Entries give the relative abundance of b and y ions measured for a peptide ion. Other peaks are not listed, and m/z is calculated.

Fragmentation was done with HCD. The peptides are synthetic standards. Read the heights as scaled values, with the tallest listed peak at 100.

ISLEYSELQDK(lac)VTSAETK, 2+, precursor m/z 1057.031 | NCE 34
[
(636.320 100) y6
(201.123 85) b2
(248.160 58) y2
(735.388 45) y7
(535.272 42) y5
(1050.531 41) y9
(935.504 35) y8
(1291.674 29) y11
(1178.590 28) y10
(448.240 20) y4
(443.250 19) b4
(1507.749 17) y13
(314.207 16) b3
(147.113 16) y1
(1670.812 12) y14
(377.203 11) y3
]

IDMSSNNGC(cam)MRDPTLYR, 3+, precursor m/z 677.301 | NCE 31
[
(175.119 100) y1
(835.872 77) y14 2+
(901.393 64) y15 2+
(649.367 62) y5
(958.906 48) y16 2+
(229.118 45) b2
(792.356 30) y13 2+
(748.840 15) y12 2+
(460.751 8) y7 2+
(338.182 6) y2
(634.797 4) y10 2+
(325.187 4) y5 2+
(691.819 3) y11 2+
(360.159 3) b3
(534.223 1) b5
(447.191 1) b4
(606.287 1) y9 2+
(764.394 1) y6
(1670.737 1) y14
(552.314 1) y4
]

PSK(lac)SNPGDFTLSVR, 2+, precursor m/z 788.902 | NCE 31
[
(991.521 100) y9
(1192.596 38) y11
(1105.564 23) y10
(472.240 22) b4
(722.420 20) y6
(586.283 20) b5
(385.208 16) b3
(175.119 15) y1
(894.468 12) y8
(361.219 11) y3
(575.351 8) y5
(496.264 7) y9 2+
(474.303 6) y4
(837.446 6) y7
(1479.744 6) y13
(1392.712 6) y12
(185.092 6) b2
(274.187 4) y2
(553.285 3) y10 2+
(855.384 2) b8
(740.357 2) b7
(696.859 2) y12 2+
(552.254 1) b10 2+
(683.336 1) b6
(1002.453 1) b9
(1103.500 1) b10
(1402.685 1) b13
(1216.584 1) b11
(701.846 1) b13 2+
(419.227 1) y7 2+
]

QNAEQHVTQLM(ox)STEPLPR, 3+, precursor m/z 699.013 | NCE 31
[
(482.309 100) y4
(799.431 89) y7
(175.119 80) y1
(946.466 51) y8
(611.351 41) y5
(272.172 34) y2
(712.399 33) y6
(926.965 24) y16 2+
(243.109 23) b2
(385.256 17) y3
(314.146 15) b3
(1059.550 13) y9
(708.306 12) b6
(594.308 10) y10 2+
(908.422 9) b8
(241.658 9) y4 2+
(518.744 8) b9 2+
(1187.609 7) y10
(404.191 7) b7 2+
(1288.657 6) y11
(983.986 6) y17 2+
(1149.565 3) b10
(762.896 3) y13 2+
(530.279 2) y9 2+
(644.832 2) y11 2+
(826.925 2) y14 2+
(473.737 1) y8 2+
(1036.481 1) b9
(443.188 1) b4
(354.657 1) b6 2+
(400.219 1) y7 2+
]